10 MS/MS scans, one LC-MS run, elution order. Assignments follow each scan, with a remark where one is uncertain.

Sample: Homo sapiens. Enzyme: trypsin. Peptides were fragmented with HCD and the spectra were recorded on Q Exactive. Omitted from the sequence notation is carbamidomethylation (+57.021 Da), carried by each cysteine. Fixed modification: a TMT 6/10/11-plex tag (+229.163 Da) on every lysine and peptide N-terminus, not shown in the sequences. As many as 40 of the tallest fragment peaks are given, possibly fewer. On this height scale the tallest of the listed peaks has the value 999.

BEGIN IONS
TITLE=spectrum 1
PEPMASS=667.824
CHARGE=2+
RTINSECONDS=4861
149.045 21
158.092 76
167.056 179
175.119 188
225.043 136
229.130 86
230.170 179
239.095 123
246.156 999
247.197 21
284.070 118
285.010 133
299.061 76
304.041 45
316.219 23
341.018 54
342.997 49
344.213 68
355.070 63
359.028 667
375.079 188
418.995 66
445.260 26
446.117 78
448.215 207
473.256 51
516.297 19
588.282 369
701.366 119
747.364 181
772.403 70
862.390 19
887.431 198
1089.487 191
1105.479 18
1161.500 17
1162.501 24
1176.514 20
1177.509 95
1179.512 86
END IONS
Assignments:
y1-17: 158.09
y1: 175.12
y2-17: 229.13
cleaved tag: 230.17
y2: 246.16
a1: 316.22
b1: 344.21
a2: 445.26
y4: 448.22
b2: 473.26
b3: 588.28
b4: 701.37
y7: 747.36
b5: 772.40
y8: 862.39
b6: 887.43
b8: 1089.49
Proposed sequence: NEDLADSDAR
Reliability: very high, 99%
Formula: C50[13C]4H88N15[15N]O23; Intensity explained: 57%; Bond coverage: 8 of 9; Organism: Homo sapiens; Residues the ladder does not order: S7-D8

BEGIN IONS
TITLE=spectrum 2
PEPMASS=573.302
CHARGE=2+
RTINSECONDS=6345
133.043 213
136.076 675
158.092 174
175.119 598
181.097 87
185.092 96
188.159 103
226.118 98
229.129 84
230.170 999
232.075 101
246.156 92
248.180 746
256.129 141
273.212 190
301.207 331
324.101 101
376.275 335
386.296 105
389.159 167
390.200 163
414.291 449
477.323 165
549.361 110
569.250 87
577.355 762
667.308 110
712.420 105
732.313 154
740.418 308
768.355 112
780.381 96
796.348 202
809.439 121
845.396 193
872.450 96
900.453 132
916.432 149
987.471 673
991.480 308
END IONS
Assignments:
imm(C(cam)): 133.04
imm(Y): 136.08
y1-17: 158.09
y1: 175.12
y2-17: 229.13
cleaved tag: 230.17
internal CA: 232.08
y2: 246.16
a1: 273.21
b1: 301.21
internal YC: 324.10
a2: 386.30
y3-17: 389.16
b2: 414.29
a3: 549.36
y4: 569.25
b3: 577.36
a4: 712.42
y5: 732.31
b4: 740.42
y6: 845.40
a5: 872.45
b5: 900.45
Proposed sequence: ALYYCAR
Reliability: low, 50%
Alternatives: AIYYCAR (low, 50%)
These differ only by I and L, which have the same mass.

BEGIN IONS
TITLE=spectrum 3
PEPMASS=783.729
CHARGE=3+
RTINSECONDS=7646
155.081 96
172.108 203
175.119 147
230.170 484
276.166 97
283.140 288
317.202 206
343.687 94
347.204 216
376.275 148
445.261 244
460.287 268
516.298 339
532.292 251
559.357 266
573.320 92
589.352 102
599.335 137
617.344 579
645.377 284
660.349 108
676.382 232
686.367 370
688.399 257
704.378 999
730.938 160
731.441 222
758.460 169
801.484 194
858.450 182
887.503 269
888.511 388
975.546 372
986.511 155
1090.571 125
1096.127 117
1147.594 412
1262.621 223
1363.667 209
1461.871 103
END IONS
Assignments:
internal PG: 155.08
y1: 175.12
cleaved tag: 230.17
y2: 276.17
internal PGQ: 283.14
b1: 317.20
y3: 347.20
b2: 445.26
y4: 460.29
b3: 516.30
y5: 559.36
a4: 589.35
b4-18: 599.34
b4: 617.34
a5: 676.38
b5-18: 686.37
y6: 688.40
b5: 704.38
y7: 801.48
b7: 858.45
y8: 888.51
y9: 975.55
b8: 986.51
y10: 1090.57
y11: 1147.59
y12: 1262.62
y13: 1363.67
Proposed sequence: SQATSPGQTN[+0.9840]GDSSLEVLATR
Reliability: very high, 99%
Formula: C93[13C]4H162N27[15N]O39; Intensity explained: 77%; Bond coverage: 19 of 20; Organism: Homo sapiens; Residues the ladder does not order: P6-G7

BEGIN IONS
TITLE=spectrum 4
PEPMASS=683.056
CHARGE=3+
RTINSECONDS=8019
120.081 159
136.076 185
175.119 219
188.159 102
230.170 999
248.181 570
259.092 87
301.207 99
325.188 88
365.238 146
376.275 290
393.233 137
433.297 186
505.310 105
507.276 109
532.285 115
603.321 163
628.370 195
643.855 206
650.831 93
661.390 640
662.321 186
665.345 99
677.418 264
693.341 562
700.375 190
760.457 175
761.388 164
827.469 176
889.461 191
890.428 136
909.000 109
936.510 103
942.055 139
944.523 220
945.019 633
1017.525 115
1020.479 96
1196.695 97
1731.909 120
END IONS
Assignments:
imm(Y): 136.08
cleaved tag: 230.17
internal PVQ: 325.19
a1: 365.24
y1: 376.28
b1: 393.23
y2: 433.30
b2: 507.28
b9(2+): 643.86
y4: 661.39
a4: 665.35
y10(2+): 677.42
b4: 693.34
y5: 760.46
y13(2+): 827.47
b6: 889.46
b7: 1017.53
Proposed sequence: YNGEPVQIRVPMGK via the M+1 peak
Reliability: very high, 99%
Formula: C86[13C]8H154N22[15N]2O24S; Intensity explained: 53%; Bond coverage: 9 of 13; Organism: Homo sapiens; Residues the ladder does not order: G3-E4, P5-V6, I8-R9, P11-M12

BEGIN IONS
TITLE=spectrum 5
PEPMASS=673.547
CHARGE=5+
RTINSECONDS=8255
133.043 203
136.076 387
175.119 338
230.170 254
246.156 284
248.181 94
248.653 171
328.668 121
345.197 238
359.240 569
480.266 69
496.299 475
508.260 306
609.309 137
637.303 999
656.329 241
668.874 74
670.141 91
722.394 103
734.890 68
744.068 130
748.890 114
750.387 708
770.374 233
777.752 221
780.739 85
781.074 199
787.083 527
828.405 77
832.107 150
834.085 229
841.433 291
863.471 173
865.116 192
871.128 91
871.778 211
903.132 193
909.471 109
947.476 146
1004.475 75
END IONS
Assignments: none
Proposed sequence: none found

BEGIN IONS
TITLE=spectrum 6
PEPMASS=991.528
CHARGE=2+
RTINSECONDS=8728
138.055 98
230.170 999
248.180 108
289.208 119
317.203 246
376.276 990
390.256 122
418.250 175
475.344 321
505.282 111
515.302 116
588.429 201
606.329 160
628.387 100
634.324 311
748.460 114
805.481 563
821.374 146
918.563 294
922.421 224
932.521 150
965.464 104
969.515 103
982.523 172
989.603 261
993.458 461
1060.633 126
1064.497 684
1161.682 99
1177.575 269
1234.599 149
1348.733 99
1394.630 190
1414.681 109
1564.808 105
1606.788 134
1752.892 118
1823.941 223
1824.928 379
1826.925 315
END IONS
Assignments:
cleaved tag: 230.17
b3: 515.30
b4: 628.39
precursor-17(2+): 982.52
Proposed sequence: VGELVGVLAAHCQGEGR via the M+1 peak
Reliability: low, 50%
Alternatives: TSSFRMTEHNSVK (very low, 10%); anything else (low, 40%)
Different peptides fit this precursor.

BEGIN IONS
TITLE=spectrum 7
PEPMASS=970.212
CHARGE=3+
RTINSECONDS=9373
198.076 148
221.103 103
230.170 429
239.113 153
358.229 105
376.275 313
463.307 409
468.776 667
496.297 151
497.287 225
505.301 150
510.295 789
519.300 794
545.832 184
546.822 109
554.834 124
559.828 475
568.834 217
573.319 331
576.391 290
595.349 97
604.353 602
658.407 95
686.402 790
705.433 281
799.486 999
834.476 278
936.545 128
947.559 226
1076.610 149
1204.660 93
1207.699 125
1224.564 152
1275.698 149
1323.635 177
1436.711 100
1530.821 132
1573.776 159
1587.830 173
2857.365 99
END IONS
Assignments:
internal HT-18: 221.10
cleaved tag: 230.17
internal HT: 239.11
b1: 358.23
y1: 376.28
y2: 463.31
b7(2+): 468.78
b8-18(2+): 510.30
b8(2+): 519.30
b9-18(2+): 559.83
b9(2+): 568.83
b4: 573.32
y3: 576.39
b10-18(2+): 595.35
b10(2+): 604.35
a5: 658.41
b5: 686.40
y4: 705.43
b6: 799.49
y5: 834.48
b7: 936.55
y6: 947.56
y7: 1076.61
y8: 1204.66
b10: 1207.70
y9: 1275.70
y12: 1530.82
y13: 1587.83
Proposed sequence: QSGAIIHTVALGPSAAQELEELSK via the M+1 peak
Reliability: very high, 99%
Formula: C122[13C]8H217N31[15N]2O41; Intensity explained: 84%; Bond coverage: 19 of 23; Organism: Homo sapiens; Residues the ladder does not order: S2-A4, P13-A15

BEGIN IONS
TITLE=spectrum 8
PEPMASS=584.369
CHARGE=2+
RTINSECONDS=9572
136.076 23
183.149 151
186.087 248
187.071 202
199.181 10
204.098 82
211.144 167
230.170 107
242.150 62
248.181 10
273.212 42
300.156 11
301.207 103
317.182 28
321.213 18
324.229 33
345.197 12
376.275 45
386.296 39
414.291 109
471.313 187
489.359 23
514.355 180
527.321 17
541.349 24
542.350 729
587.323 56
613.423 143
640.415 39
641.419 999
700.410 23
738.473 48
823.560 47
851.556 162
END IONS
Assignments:
internal PL-28: 183.15
y2-18: 186.09
y2-17: 187.07
y2: 204.10
internal PL: 211.14
cleaved tag: 230.17
internal IQ: 242.15
a1: 273.21
y3-17: 300.16
b1: 301.21
y3: 317.18
internal PLI: 324.23
a2: 386.30
b2: 414.29
b3: 471.31
a4: 514.36
y5: 527.32
b4: 542.35
a5: 613.42
b5: 641.42
b6: 738.47
a7: 823.56
b7: 851.56
Proposed sequence: AIGAVPLIQG
Reliability: very high, 99%
Formula: C51[13C]4H95N12[15N]O14; Intensity explained: 93%; Bond coverage: 8 of 9; Organism: Homo sapiens; Residues the ladder does not order: Q9-G10

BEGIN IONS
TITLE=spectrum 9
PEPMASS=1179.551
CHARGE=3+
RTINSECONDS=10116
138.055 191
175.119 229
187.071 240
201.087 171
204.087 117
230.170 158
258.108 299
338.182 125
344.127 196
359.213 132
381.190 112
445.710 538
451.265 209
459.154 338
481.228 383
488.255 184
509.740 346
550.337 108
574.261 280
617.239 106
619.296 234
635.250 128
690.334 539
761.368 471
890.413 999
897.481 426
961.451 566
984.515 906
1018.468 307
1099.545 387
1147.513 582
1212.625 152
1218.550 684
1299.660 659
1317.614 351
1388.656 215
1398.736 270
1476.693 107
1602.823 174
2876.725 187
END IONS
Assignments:
y1: 175.12
internal GE: 187.07
internal AE: 201.09
cleaved tag: 230.17
internal EAG: 258.11
y2: 338.18
internal PMD: 344.13
b1: 359.21
y3: 451.27
internal PMDD: 459.15
b2: 488.26
y4: 550.34
b3: 619.30
b4: 690.33
b5: 761.37
b6: 890.41
y7: 897.48
b7: 961.45
y8: 984.52
b8: 1018.47
y9: 1099.55
b9: 1147.51
y10: 1212.63
b10: 1218.55
y11: 1299.66
b11: 1317.61
b12: 1388.66
y12: 1398.74
y14: 1602.82
Proposed sequence: EEMAAEAGEAVASPMDDGFVSLDSPSYVLYR via the M+1 peak
Reliability: very high, 99%
Formula: C151[13C]4H236N35[15N]O54S2; Intensity explained: 81%; Bond coverage: 23 of 30; Organism: Homo sapiens; Residues the ladder does not order: S13-D17, G18-F19, P25-Y27

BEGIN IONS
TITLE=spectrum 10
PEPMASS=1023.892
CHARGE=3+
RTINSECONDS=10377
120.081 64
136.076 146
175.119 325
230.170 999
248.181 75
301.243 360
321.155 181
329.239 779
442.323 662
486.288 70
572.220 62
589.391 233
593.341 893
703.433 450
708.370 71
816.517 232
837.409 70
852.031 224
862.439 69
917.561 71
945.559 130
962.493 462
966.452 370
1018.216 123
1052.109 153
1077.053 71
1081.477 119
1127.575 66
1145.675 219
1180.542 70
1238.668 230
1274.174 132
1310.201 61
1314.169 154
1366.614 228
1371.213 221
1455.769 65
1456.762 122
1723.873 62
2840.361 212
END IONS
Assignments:
imm(F): 120.08
imm(Y): 136.08
y1: 175.12
cleaved tag: 230.17
a1: 301.24
y2-17: 321.16
b1: 329.24
b2: 442.32
b3: 589.39
y5: 593.34
b4: 703.43
y6: 708.37
b5: 816.52
y7: 837.41
b11(2+): 852.03
y13(2+): 862.44
b6: 917.56
y15(2+): 962.49
y8: 966.45
b15(2+): 1052.11
y9: 1081.48
b8: 1145.68
y10: 1180.54
b18(2+): 1238.67
b19(2+): 1274.17
y21(2+): 1314.17
y12: 1366.61
y13: 1723.87
Proposed sequence: VLFNITLDSIKGEVDEEDAALYR via the M+1 peak
Reliability: very high, 99%
Formula: C132[13C]8H224N30[15N]2O44; Intensity explained: 86%; Bond coverage: 17 of 22; Organism: Homo sapiens; Residues the ladder does not order: L7-D8, S9-I10, G12-E13, A20-Y22